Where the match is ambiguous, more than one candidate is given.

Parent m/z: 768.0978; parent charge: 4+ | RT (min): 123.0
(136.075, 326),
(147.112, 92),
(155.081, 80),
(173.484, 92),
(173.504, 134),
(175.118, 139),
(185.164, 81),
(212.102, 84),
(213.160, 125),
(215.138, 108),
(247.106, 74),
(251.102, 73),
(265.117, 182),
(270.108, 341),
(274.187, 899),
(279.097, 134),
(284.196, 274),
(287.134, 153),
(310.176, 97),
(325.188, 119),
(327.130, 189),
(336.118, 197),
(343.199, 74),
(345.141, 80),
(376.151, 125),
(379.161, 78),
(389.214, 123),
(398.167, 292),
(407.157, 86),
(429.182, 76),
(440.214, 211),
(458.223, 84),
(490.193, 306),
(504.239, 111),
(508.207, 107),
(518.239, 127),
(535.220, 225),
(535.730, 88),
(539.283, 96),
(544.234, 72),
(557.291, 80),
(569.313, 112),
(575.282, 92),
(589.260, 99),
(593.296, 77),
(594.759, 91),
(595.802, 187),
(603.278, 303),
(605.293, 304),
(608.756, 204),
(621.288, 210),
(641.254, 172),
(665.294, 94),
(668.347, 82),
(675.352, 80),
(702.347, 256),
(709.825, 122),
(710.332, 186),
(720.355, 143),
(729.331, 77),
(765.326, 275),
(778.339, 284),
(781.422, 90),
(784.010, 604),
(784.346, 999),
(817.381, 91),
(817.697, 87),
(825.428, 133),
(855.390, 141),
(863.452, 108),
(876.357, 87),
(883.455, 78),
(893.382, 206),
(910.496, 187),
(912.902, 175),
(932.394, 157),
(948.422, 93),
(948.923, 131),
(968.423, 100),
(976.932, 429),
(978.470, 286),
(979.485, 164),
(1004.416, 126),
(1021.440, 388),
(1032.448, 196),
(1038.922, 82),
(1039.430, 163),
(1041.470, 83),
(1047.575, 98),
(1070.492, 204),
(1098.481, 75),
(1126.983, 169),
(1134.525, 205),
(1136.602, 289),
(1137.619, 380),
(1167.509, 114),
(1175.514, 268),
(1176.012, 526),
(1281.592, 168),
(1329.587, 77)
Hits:
- YDGATIVPGDQGADYQHFIQQC[Carbamidomethyl]TDDVR (prob. 99%)
Modifications: carbamidomethylation on C22
Elemental formula: C131H193N37O47S
Theoretical neutral mass: 3068.3570 Da
Error: +1.6 ppm
Backbone bonds with an ion: 23 of 26
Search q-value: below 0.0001
Protein match: Coactosin-like protein (Cotl1, Q9CQI6)
Protein positions: 31-57
Protein's organism: Mus musculus
Neutral mass: 3068.362 Da
Annotated peaks:
136.075 Imm-Y
155.081 PG internal
175.118 y1
185.164 IV-CO internal
213.160 IV internal
215.138 TI internal
251.102 a2
270.108 PGD internal
274.187 y2
279.097 b2
336.118 b3
343.199 GATI internal
345.141 DGAT internal
379.161 a4
389.214 y3
398.167 PGDQ internal
407.157 b4
490.193 b5-H2O
504.239 y4
508.207 b5
593.296 a6
603.278 b6-H2O
605.293 y5
621.288 b6
702.347 b7-H2O
709.825 y11++
710.332 y11++ M+1
720.355 b7
765.326 y6
784.010 y20+++
784.346 y20+++ M+1
855.390 y13++
876.357 y7-NH3
893.382 y7
912.902 y14++
948.422 y15++
948.923 y15++ M+1
968.423 b18++
976.932 y16++
1004.416 y8-NH3
1021.440 y8
1032.448 y17-NH3++
1098.481 y18++
1126.983 y19++
1134.525 y9
1175.514 y20++
1176.012 y20++ M+1
1281.592 y10

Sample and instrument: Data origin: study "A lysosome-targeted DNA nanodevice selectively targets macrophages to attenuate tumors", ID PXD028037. Material from Mus musculus was analysed. Cleavage enzyme: trypsin. Run on Orbitrap Fusion Lumos, fragmented with HCD.